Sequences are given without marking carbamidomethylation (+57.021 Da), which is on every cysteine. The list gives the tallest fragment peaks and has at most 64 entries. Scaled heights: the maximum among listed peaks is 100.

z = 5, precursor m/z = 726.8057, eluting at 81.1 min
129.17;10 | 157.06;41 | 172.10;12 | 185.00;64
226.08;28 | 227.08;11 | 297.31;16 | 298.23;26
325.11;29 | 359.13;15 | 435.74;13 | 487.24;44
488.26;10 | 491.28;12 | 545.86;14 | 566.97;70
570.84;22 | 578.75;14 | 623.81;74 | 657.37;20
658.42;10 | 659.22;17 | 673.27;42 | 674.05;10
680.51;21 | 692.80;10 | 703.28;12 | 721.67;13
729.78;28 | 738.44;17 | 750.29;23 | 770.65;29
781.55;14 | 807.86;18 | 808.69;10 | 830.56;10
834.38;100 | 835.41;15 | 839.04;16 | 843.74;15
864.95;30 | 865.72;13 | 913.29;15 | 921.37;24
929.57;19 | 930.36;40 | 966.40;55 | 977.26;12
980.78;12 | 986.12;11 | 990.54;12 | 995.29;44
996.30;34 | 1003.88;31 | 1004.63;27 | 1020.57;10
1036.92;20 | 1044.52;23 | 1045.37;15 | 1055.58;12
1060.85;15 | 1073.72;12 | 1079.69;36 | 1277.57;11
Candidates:
1) AIIPGAVISVRPVGVLVMEDDGGEDEKIIAVPSRK [very high]
Monoisotopic mass: 3628.9862 Da; Intensity explained: 31%; Bond coverage: 13 of 34; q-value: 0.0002; Protein's organism: Methylorubrum extorquens; Neutral mass: 3628.992 Da
Peak annotations: 157.06 a(2); 185.00 b(2); 298.23 b(3); 487.24 y(4); 488.26 y(4) M+1; 570.84 y(10)^2+; 657.37 y(6); 658.42 y(6) M+1; 770.65 y(7); 864.95 y(16)^2+; 929.57 y(17)^2+; 995.29 y(18)^2+; 1003.88 y(28)^3+; 1044.52 y(19)^2+; 1079.69 y(31)^3+; 1277.57 y(24)^2+

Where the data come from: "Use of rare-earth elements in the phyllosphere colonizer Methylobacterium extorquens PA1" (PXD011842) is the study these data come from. Source organism: Methylorubrum extorquens PA1. The sample was digested using trypsin. The mass spectrometer used was Orbitrap Fusion, with HCD as the fragmentation method. Fragment masses are of low resolution, good to about 0.5 m/z.